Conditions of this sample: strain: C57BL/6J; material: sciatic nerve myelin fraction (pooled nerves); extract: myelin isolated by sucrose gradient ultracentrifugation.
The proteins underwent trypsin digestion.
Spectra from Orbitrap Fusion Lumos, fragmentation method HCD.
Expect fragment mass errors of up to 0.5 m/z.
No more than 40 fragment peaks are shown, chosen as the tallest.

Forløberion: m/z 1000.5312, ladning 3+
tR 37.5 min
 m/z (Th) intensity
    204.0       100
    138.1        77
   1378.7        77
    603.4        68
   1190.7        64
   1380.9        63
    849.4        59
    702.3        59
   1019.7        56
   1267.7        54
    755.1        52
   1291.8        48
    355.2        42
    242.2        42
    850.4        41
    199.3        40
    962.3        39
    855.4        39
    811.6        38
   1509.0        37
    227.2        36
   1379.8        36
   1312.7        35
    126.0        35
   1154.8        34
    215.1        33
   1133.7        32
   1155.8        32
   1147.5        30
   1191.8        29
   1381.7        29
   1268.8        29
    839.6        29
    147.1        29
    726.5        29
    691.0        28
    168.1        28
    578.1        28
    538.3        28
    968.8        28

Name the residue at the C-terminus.
Lysine, symbol K.

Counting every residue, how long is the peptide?
Number of residues: 27.

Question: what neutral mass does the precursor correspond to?
2998.572 Da, the result of (m/z minus 1.00728) times 3.

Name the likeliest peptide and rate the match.
LLQTLNRPDSELQLSTGNGLFVNNDLK - 99%

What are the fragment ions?
147.1 is y1; 199.3 is a2; 227.2 is b2; 242.2 is y2-H2O; 355.2 is b3; 603.4 is y5; 691.0 is b12²⁺; 702.3 is y6; 755.1 is b13²⁺; 811.6 is b14²⁺; 839.6 is b7; 849.4 is y7; 850.4 is y7 13C; 855.4 is b15²⁺; 962.3 is y8; 1019.7 is y9 or b19²⁺; 1133.7 is y10; 1190.7 is y11; 1191.8 is y11 13C; 1267.7 is b11; 1268.8 is b11 13C; 1291.8 is y12; 1378.7 is y13; 1379.8 is y13 13C; 1380.9 is b12; 1381.7 is b12 13C; 1509.0 is b13

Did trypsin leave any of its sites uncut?
Missed sites: 0.

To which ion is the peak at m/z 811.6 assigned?
Ion b14²⁺ is the peak at m/z 811.6: the first 14 residues (LLQTLNRPDSELQL), charge 2+.

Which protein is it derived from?
Alpha-1-antitrypsin 1-1 (Serpina1a, P07758), residues 117 to 143; it is shared, with other genes numbering 4.